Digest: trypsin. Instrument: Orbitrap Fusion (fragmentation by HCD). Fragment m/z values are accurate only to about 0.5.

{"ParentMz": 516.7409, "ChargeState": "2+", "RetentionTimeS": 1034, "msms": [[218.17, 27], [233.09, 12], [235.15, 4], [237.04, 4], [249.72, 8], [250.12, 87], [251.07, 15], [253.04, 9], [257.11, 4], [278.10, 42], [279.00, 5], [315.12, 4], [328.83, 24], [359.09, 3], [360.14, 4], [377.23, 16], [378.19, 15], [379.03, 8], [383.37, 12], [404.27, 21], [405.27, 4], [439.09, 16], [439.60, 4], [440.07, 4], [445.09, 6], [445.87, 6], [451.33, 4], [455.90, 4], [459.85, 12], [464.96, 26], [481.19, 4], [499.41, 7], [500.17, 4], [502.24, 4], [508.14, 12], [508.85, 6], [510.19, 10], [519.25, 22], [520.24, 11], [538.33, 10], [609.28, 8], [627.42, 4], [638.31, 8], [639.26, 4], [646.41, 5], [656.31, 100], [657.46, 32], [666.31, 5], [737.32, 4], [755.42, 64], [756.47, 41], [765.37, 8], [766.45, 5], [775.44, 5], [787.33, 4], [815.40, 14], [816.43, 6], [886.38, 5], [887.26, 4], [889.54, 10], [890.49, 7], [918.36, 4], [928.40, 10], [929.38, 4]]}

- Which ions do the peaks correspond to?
  * 218.17 = y2
* 404.27 = y4
* 519.25 = y5
* 656.31 = y6
* 328.83 = y6 2+
* 755.42 = y7
* 459.85 = y8 2+
* 278.10 = b2
* 377.23 = b3
* 815.40 = b7
* 886.38 = b8
* 502.24 = y5-NH3
* 638.31 = y6-H2O
* 737.32 = y7-H2O
* 360.14 = b3-NH3
* 250.12 = a2
* 787.33 = a7
* 405.27 = y4 13C
* 657.46 = y6 13C
* 816.43 = b7 13C
* 887.26 = b8 13C

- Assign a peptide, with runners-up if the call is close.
  #1 NYVHDGEAK (0.99)

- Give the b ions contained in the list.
  b2, b3, b7 and b8.

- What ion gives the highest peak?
  The peak at m/z 656.31 is y6: the last 6 residues (HDGEAK), charge 1+.